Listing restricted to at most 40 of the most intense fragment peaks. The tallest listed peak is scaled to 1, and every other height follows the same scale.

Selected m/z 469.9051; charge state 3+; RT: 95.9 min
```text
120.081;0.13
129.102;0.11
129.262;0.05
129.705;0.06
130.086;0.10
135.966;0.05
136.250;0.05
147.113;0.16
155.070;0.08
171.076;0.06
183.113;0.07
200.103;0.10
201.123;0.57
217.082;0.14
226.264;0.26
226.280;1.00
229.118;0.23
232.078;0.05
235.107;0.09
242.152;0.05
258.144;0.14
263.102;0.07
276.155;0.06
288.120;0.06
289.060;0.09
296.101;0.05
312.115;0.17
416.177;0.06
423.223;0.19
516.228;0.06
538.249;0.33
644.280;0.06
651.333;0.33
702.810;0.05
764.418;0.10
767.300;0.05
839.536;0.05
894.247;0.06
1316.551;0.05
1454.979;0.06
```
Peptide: DLTDAQILDFEK (near certain, 99%)
Elemental formula: C62H98N14O23; Mass error: +0.4 ppm; Bond coverage: 8 of 11; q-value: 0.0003; Source protein: isoleucine--tRNA ligase (CHLRE_16g651750v5, A8J9F3); Residues: 938-949; Measured neutral mass: 1406.693 Da; Stretches of unproven order: D1-L2, T3-A5
Peak annotations:
mz,ion
147.11,y1
276.16,y2
423.22,y3
538.25,y4
651.33,y5
764.42,y6
229.12,b2
516.23,b5
129.10,y1-18
130.09,y1-17
258.14,y2-18
201.12,a2
200.10,internal AQ
217.08,internal TD
235.11,internal DF-28
263.10,internal DF
288.12,internal TDA
416.18,internal TDAQ
120.08,imm F

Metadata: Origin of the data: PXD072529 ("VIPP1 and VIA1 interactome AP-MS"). The study's record names Synechocystis sp. PCC 6803 and Chlamydomonas reinhardtii. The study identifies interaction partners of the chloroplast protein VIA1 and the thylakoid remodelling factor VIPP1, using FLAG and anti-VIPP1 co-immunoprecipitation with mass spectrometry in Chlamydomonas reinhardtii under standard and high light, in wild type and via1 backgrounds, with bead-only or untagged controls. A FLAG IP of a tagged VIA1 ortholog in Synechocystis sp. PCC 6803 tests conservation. Digitonin lysis, anti-VIPP1 (Protein A Dynabeads) or anti-FLAG M2 immunoprecipitation, SDS-PAGE, in-gel reduction, alkylation and trypsin digestion; nano-LC C18 with Orbitrap Exploris 480 FAIMS DDA or Orbitrap Astral DIA. Sample conditions: extract: co-immunoprecipitation eluate, in-gel trypsin digest. Digested with trypsin. Fragmentation type: HCD.